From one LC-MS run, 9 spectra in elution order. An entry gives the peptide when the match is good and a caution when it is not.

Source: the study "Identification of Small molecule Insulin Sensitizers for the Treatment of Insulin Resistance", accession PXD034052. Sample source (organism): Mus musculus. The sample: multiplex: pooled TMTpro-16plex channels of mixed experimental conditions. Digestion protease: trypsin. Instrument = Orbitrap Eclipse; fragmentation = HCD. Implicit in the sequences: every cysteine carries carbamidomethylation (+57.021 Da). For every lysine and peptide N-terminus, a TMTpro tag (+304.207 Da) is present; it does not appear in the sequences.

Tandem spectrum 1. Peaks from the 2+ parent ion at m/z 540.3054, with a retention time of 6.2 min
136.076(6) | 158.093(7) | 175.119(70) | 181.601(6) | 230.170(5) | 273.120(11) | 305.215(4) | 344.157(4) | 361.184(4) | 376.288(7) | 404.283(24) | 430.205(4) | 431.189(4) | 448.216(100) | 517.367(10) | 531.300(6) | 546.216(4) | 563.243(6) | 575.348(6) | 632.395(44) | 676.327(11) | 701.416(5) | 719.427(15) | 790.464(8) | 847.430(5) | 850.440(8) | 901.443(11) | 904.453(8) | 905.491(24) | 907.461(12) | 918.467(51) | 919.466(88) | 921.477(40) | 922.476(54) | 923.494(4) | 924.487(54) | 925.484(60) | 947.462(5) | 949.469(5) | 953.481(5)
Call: VIDSADR [99%]
Assigned peaks: 175.119 y1 +R, 361.184 y3 +AD, 448.216 y4 +S, 563.243 y5 +D, 676.327 y6 +I, 404.283 b1 +V, 517.367 b2 +I, 632.395 b3 +D, 719.427 b4 +S, 790.464 b5 +A, 905.491 b6 +D, 158.093 y1-17, 273.120 y2-17, 344.157 y3-17, 430.205 y4-18, 431.189 y4-17, 546.216 y5-17, 701.416 b4-18, 376.288 a1, 531.300 precursor-18^2, 305.215 whole tag

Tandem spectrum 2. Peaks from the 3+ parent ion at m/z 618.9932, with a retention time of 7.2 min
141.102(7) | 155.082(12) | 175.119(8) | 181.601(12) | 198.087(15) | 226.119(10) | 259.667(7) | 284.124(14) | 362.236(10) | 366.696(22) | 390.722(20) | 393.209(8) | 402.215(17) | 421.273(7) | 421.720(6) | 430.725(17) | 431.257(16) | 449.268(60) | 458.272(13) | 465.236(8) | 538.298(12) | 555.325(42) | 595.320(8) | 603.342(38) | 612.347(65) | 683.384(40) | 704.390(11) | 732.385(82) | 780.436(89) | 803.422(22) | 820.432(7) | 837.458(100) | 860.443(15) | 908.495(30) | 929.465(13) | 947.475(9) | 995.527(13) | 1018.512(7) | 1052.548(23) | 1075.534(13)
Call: GSPGEAGSAGPAGPP[Oxidation]GLR [70%]
Assigned peaks: 175.119 y1 +R, 458.272 y4 +P[Oxidation]GL, 555.325 y5 +P, 612.347 y6 +G, 683.384 y7 +A, 780.436 y8 +P, 390.722 y8^2, 837.458 y9 +G, 908.495 y10 +A, 995.527 y11 +S, 1052.548 y12 +G, 362.236 b1 +G, 449.268 b2 +S, 603.342 b4 +PG, 732.385 b5 +E, 803.422 b6 +A, 860.443 b7 +G, 947.475 b8 +S, 1018.512 b9 +A, 1075.534 b10 +G, 538.298 y5-17, 595.320 y6-17, 820.432 y9-17, 431.257 b2-18, 929.465 b8-18, 421.273 a2, 704.390 a5, 155.082 PG internal, 226.119 AGP internal, 284.124 PGE internal

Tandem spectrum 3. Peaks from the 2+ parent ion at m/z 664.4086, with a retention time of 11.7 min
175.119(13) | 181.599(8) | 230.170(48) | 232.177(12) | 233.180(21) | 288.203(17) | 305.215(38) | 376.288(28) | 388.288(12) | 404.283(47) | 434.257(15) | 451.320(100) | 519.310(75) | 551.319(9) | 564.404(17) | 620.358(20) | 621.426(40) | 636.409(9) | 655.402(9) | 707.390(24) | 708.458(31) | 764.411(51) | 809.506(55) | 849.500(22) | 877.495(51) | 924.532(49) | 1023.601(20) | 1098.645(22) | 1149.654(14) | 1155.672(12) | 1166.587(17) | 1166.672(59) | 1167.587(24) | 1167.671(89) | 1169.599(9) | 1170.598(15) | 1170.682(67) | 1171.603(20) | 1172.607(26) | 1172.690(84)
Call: VDTSGIK [99%]
Assigned peaks: 451.320 y1 +K, 564.404 y2 +I, 621.426 y3 +G, 708.458 y4 +S, 809.506 y5 +T, 924.532 y6 +D, 404.283 b1 +V, 519.310 b2 +D, 620.358 b3 +T, 707.390 b4 +S, 764.411 b5 +G, 877.495 b6 +I, 376.288 a1, 849.500 a6, 655.402 precursor-18^2, 305.215 whole tag

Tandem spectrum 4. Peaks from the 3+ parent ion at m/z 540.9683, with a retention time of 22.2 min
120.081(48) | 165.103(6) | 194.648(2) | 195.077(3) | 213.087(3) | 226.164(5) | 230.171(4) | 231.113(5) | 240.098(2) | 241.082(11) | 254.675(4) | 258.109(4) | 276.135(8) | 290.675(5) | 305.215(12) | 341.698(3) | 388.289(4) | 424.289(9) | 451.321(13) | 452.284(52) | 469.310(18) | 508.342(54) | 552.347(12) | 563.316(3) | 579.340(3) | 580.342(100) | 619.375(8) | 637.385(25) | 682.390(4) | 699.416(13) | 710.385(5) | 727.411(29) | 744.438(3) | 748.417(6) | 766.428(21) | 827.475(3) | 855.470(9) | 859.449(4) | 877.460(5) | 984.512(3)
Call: FQFQEEGK [99%]
Assigned peaks: 451.321 y1 +K, 226.164 y1^2, 508.342 y2 +G, 254.675 y2^2, 637.385 y3 +E, 766.428 y4 +E, 452.284 b1 +F, 580.342 b2 +Q, 727.411 b3 +F, 855.470 b4 +Q, 984.512 b5 +E, 619.375 y3-18, 748.417 y4-18, 877.460 y5-17, 563.316 b2-17, 710.385 b3-17, 424.289 a1, 552.347 a2, 699.416 a3, 827.475 a4, 240.098 QE-18 internal, 258.109 QE internal, 276.135 QF internal, 120.081 Imm-F, 305.215 whole tag

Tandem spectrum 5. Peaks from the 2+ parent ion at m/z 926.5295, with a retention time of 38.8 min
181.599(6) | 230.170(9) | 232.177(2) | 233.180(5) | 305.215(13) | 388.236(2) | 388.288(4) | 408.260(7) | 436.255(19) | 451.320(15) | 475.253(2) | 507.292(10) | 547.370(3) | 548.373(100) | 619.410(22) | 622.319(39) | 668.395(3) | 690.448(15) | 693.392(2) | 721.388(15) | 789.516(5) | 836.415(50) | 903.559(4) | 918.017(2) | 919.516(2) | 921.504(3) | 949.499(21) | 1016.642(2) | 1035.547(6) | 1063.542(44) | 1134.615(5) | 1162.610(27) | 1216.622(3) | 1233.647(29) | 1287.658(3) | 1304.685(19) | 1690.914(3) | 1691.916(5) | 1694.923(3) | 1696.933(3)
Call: MADVDLNVAAPK [99%]
Assigned peaks: 451.320 y1 +K, 548.373 y2 +P, 619.410 y3 +A, 690.448 y4 +A, 789.516 y5 +V, 903.559 y6 +N, 1016.642 y7 +L, 436.255 b1 +M, 507.292 b2 +A, 622.319 b3 +D, 721.388 b4 +V, 836.415 b5 +D, 949.499 b6 +L, 1063.542 b7 +N, 1162.610 b8 +V, 1233.647 b9 +A, 1304.685 b10 +A, 1216.622 b9-17, 1287.658 b10-17, 408.260 a1, 693.392 a4, 921.504 a6, 1035.547 a7, 1134.615 a8, 918.017 precursor-17^2, 305.215 whole tag

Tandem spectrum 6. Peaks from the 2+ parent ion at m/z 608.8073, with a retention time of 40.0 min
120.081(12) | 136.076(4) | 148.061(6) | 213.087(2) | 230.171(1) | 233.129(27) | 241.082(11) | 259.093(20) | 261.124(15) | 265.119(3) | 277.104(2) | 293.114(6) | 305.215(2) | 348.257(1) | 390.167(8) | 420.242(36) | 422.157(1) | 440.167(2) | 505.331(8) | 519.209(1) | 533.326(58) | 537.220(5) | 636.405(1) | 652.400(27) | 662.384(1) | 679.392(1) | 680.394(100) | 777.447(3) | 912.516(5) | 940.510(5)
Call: DLFPYEE [99%]
Assigned peaks: 148.061 y1 +E, 277.104 y2 +E, 440.167 y3 +Y, 537.220 y4 +P, 420.242 b1 +D, 533.326 b2 +L, 680.394 b3 +F, 777.447 b4 +P, 940.510 b5 +Y, 259.093 y2-18, 422.157 y3-18, 519.209 y4-18, 662.384 b3-18, 505.331 a2, 652.400 a3, 912.516 a5, 233.129 PY-28 internal, 261.124 PY internal, 265.119 YE-28 internal, 293.114 YE internal, 390.167 PYE internal, 120.081 Imm-F, 136.076 Imm-Y, 305.215 whole tag

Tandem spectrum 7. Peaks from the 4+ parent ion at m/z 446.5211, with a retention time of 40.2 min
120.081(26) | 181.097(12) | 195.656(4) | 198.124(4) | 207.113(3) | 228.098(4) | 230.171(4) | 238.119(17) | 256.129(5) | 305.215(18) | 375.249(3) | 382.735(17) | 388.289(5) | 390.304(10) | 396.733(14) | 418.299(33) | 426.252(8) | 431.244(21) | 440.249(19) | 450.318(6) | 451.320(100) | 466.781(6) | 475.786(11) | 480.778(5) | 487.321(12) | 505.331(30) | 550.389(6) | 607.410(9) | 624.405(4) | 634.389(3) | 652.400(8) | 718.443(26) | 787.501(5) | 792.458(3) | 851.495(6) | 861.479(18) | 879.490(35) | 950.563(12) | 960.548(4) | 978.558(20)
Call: ISFT[Dehydrated]GSVPTGVK [75%]; alternatively ISFTGS[Dehydrated]VPTGVK [10%]
Assigned peaks, taking the likeliest candidate: 451.320 y1 +K, 550.389 y2 +V, 607.410 y3 +G, 418.299 b1 +I, 505.331 b2 +S, 652.400 b3 +F, 792.458 b5 +T[Dehydrated]G, 879.490 b6 +S, 978.558 b7 +V, 787.501 y5-18, 487.321 b2-18, 634.389 b3-18, 861.479 b6-18, 960.548 b7-18, 390.304 a1, 624.405 a3, 851.495 a6, 950.563 a7, 228.098 T[Dehydrated]GS internal, 238.119 PTG-18 internal, 256.129 PTG internal, 120.081 Imm-F, 305.215 whole tag

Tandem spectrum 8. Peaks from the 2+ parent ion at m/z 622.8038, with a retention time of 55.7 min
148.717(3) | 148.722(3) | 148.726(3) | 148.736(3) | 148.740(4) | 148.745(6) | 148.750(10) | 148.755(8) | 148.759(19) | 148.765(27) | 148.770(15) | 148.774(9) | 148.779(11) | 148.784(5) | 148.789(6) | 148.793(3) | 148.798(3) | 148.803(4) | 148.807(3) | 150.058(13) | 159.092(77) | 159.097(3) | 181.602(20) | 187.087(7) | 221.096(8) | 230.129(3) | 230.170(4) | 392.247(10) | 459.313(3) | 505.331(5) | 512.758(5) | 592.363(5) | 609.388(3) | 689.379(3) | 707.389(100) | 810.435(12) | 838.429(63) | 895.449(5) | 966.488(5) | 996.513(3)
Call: SISDMWAM [99%]
Assigned peaks: 150.058 y1 +M, 221.096 y2 +A, 392.247 b1 +S, 505.331 b2 +I, 592.363 b3 +S, 707.389 b4 +D, 838.429 b5 +M, 689.379 b4-18, 810.435 a5, 159.092 Imm-W

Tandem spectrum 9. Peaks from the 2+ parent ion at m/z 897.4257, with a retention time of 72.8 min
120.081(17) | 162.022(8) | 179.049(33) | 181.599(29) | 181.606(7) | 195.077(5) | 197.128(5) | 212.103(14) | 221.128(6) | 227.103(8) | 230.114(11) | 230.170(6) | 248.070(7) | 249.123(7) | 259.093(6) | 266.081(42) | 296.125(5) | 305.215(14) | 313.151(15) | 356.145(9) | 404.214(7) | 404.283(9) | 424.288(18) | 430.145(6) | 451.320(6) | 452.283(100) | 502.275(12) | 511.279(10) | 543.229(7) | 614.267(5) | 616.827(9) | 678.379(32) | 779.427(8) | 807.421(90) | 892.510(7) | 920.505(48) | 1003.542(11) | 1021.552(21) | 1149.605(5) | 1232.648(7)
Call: FPEELTQTFMSC [99%]
Assigned peaks: 179.049 y1 +C, 266.081 y2 +S, 452.283 b1 +F, 678.379 b3 +PE, 807.421 b4 +E, 920.505 b5 +L, 1021.552 b6 +T, 1149.605 b7 +Q, 248.070 y2-18, 1003.542 b6-18, 1232.648 b8-18, 424.288 a1, 779.427 a4, 892.510 a5, 212.103 TQ-18 internal, 221.128 TF-28 internal, 227.103 PE internal, 230.114 TQ internal, 249.123 TF internal, 259.093 EE internal, 356.145 PEE internal, 120.081 Imm-F, 305.215 whole tag